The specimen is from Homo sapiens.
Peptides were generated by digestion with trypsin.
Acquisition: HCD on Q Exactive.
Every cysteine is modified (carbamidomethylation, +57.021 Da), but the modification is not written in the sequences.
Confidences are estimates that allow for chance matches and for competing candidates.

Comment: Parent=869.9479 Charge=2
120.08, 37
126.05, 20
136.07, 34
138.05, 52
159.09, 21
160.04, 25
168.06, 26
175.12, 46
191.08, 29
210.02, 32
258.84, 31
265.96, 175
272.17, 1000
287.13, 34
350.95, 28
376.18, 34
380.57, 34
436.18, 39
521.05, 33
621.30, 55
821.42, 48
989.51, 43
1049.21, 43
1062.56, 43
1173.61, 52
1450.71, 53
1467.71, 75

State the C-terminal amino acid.
Arginine, symbol R.

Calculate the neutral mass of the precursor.
1737.881 Da, which is the difference m/z − 1.00728 multiplied by 2.

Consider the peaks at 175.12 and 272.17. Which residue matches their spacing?
With a residue mass of 97.05, proline (P) matches the gap of 97.05.

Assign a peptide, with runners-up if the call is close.
  (carb)-FTGSLQQLTVHPDPR - fairly high

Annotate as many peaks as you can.
y_1: 175.12
y_2: 272.17
y_5: 621.30
y_7: 821.42
y_9: 1062.56
b_1: 191.08
b_4: 436.18
b_13: 1467.71
immonium F: 120.08

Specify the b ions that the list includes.
b1, b4 and b13.

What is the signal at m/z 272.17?
m/z 272.17 = y_2; the last 2 residues (PR), charge 1+.

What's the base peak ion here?
m/z 272.17 corresponds to y_2, i.e. the last 2 residues (PR), charge 1+.